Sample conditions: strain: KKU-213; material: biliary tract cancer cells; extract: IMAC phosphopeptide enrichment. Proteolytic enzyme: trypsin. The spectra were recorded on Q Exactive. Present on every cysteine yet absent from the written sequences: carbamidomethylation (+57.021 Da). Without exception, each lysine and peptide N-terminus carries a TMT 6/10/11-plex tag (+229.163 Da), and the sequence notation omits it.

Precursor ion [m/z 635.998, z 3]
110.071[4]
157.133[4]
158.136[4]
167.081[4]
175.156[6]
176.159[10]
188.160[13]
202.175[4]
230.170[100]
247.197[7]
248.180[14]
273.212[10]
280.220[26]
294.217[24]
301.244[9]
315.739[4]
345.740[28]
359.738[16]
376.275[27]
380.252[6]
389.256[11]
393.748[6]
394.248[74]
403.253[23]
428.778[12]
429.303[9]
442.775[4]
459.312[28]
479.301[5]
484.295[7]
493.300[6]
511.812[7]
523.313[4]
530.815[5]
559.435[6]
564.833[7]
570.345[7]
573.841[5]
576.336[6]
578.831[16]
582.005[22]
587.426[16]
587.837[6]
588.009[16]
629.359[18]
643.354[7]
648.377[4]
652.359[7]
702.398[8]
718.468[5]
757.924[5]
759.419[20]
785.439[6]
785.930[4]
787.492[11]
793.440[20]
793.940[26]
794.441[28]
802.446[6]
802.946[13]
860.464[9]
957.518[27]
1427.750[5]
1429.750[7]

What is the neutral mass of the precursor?
1904.972 Da = 3 × (m/z − 1.00728).

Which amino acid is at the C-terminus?
Lysine, written K.

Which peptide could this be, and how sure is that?
KMS[+79.9663]PTGNEM[+15.9949]K (0.98)

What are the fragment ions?
y1	376.275
y2	523.313
y3	652.359
b1	587.426
b1++	294.217
b2	718.468
b2++	359.738
y2-CH4SO	459.312
y4-CH4SO	702.398
y5-CH4SO	759.419
y6-CH4SO	860.464
y7-CH4SO	957.518
b3-H3PO4	787.492
b3-H3PO4++	394.248
b4-H3PO4++	442.775
b5-H3PO4++	493.300
b7-H3PO4++	578.831
b8-H3PO4++	643.354
a1	559.435
cleaved tag	230.170